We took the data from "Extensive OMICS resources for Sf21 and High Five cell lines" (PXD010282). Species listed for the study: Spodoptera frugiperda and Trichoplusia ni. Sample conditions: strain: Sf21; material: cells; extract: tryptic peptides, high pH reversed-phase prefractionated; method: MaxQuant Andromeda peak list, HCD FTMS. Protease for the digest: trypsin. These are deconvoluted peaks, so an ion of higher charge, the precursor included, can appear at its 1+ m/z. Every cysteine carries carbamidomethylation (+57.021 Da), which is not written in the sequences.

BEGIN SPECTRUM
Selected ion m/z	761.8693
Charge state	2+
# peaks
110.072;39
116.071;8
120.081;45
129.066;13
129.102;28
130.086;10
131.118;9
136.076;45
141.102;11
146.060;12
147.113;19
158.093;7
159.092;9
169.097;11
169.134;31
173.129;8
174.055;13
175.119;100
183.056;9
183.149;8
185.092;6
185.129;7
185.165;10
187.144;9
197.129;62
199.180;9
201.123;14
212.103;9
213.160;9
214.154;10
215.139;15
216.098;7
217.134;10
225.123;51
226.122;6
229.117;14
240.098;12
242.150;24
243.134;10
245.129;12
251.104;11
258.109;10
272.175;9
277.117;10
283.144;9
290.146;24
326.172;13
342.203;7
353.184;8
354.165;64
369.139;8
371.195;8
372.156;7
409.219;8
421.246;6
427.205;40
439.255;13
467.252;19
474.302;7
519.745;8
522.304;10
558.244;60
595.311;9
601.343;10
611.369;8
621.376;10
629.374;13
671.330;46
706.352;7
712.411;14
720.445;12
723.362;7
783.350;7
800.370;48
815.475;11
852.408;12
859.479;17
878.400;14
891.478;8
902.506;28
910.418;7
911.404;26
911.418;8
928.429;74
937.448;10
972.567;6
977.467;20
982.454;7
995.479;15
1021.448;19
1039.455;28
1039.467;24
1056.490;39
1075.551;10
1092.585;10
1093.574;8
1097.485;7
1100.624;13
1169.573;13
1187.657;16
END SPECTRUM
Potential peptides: {"(pyro)-QLELQQEIMHDR": "low", "(pyro)-QLEIQQEIMHDR": "low"}
I/L variants: identical fragment masses.
Precursor neutral mass: 1521.724 Da
Ions assigned (best match):
110.072,immonium H
158.093,y(1)-NH3
175.119,y(1)
197.129,a(2)
214.154,internal LQ-CO
215.139,internal LE-CO
225.123,b(2)
240.098,internal QE-H2O
242.150,internal LQ
243.134,internal LE
258.109,internal QE
290.146,y(2)
326.172,a(3)
353.184,internal ELQ-H2O
354.165,b(3)
371.195,internal ELQ
427.205,y(3)
439.255,a(4)
467.252,b(4)
519.745,y(8)-H2O^2+
558.244,y(4)
595.311,b(5)
671.330,y(5)
706.352,y(11)^2+
723.362,b(6)
783.350,y(6)-NH3
800.370,y(6)
852.408,b(7)
910.418,y(7)-H2O
911.404,y(7)-NH3
911.418,y(7)-H2O 13C
928.429,y(7)
1039.467,y(8)-NH3
1056.490,y(8)
1169.573,y(9)